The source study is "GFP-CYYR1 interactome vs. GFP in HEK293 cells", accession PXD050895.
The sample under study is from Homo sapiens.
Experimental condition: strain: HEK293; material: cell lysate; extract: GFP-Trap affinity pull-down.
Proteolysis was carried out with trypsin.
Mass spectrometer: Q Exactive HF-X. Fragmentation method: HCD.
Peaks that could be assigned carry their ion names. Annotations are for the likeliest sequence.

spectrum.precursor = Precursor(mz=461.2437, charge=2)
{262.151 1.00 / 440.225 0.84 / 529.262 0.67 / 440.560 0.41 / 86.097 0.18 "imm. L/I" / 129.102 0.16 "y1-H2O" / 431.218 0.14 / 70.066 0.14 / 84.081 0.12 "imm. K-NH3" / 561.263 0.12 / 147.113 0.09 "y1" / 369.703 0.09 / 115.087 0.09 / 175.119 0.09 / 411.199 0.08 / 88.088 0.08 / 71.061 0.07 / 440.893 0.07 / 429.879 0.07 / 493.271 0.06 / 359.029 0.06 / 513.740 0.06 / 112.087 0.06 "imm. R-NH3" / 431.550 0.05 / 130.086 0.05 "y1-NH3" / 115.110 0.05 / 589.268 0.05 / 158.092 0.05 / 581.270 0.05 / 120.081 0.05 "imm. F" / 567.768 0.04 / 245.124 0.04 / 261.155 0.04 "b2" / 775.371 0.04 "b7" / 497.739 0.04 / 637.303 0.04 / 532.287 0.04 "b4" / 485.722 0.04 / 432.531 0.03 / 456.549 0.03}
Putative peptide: IFRDEGGK (0.90)
Mass error: +1.4 ppm
Share of listed intensity explained: 15%
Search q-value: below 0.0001
Residues the ladder does not order: I1-F2, R3-D4, E5-G7